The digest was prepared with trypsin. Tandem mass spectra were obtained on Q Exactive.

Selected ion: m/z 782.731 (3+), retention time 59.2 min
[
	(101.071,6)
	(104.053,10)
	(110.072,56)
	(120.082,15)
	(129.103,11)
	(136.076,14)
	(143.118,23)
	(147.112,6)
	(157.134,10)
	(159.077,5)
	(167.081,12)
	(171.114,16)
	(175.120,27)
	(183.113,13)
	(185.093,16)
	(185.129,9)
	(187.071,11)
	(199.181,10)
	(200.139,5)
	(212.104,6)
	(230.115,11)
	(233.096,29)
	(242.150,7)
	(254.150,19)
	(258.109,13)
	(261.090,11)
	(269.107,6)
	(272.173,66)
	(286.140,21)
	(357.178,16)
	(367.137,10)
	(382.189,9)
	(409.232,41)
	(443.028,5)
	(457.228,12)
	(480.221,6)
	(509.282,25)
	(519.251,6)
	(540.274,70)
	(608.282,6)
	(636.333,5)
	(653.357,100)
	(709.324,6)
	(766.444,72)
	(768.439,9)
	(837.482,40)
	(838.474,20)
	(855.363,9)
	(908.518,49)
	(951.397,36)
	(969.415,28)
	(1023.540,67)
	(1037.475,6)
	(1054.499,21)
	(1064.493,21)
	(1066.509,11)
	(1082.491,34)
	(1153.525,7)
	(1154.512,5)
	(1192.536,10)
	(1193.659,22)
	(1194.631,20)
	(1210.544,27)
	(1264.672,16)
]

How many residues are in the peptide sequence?
Peptide length = 21 residues.

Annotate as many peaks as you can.
175.120 (y_1 +R) | 272.173 (y_2 +P) | 409.232 (y_3 +H) | 540.274 (y_4 +M) | 653.357 (y_5 +L) | 766.444 (y_6 +I) | 837.482 (y_7 +A) | 908.518 (y_8 +A) | 1023.540 (y_9 +D) | 1193.659 (y_11 +GL) | 1264.672 (y_12 +A) | 261.090 (b_2 +EM) | 855.363 (b_7) | 969.415 (b_8 +N) | 1082.491 (b_9 +I) | 1153.525 (b_10 +A) | 1210.544 (b_11 +G) | 636.333 (y_5-NH3) | 951.397 (b_8-H2O) | 1064.493 (b_9-H2O) | 1192.536 (b_11-H2O) | 233.096 (a_2) | 1054.499 (a_9) | 143.118 (int GL-CO) | 157.134 (int IA-CO) | 159.077 (int DA-CO) | 171.114 (int GL) | 185.129 (int IA) | 187.071 (int DA) | 212.104 (int TQ-H2O) | 230.115 (int TQ) | 242.150 (int QL) | 258.109 (int DAA) | 269.107 (int MH) | 286.140 (int GLD) | 357.178 (int AGLD) | 367.137 (int HDN) | 382.189 (int LMH) | 480.221 (int LHDN) | 101.071 (immonium Q) | 104.053 (immonium M) | 110.072 (immonium H)

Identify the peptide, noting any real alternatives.
  EMTQLHDNIAGLDAAILMHPR	very high

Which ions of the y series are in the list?
y1, y2, y3, y4, y5, y6, y7, y8, y9, y11 and y12.

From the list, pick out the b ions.
b2, b7, b8, b9, b10 and b11.